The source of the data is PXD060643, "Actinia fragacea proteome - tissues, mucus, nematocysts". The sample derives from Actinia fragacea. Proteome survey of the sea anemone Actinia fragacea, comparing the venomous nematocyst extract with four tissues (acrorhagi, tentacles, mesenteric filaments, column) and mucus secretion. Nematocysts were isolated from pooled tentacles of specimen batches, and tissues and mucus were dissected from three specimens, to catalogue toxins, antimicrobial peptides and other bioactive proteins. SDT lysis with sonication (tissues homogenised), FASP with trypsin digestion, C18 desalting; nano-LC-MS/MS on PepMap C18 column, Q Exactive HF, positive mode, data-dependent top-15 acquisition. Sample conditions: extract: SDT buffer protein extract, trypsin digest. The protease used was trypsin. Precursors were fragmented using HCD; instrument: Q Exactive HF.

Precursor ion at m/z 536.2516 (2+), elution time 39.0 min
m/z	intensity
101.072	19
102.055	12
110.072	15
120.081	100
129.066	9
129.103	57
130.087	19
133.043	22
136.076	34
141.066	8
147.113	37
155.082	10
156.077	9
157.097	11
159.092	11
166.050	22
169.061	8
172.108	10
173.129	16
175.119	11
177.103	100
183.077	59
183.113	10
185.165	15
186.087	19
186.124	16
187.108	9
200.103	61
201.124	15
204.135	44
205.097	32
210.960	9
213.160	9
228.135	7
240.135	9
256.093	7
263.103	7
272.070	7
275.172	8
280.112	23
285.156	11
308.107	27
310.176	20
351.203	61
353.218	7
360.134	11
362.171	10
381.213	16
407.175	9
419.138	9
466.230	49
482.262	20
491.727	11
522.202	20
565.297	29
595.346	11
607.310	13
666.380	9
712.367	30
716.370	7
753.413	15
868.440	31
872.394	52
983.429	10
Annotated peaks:
147.11,y1
204.14,y2
351.20,y3
466.23,y4
565.30,y5
712.37,y6
872.39,y7
200.10,b2
360.13,b3
129.10,y1-H2O
130.09,y1-NH3
186.12,y2-H2O
187.11,y2-NH3
983.43,y8-NH3
491.73,y8-H2O(2+)
183.08,b2-NH3
172.11,a2
177.10,int FG-CO
205.10,int FG
263.10,int DF
280.11,int C(cam)F-CO
308.11,int C(cam)F
362.17,int FVD
407.18,int C(cam)FV
522.20,int C(cam)FVD
101.07,Q immonium
120.08,F immonium
133.04,C(cam) immonium
Top hit: AQC(cam)FVDFGK, high, 99%
PTMs: carbamidomethylation on C3; Molecular formula: C48H70N12O14S; Calculated monoisotopic mass: 1070.4855 Da; Matched intensity: 67%; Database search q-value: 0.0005; From protein: Uncharacterized protein LOC116303925 (LOC116303925, A0A6P8IT01); Residues: 297-305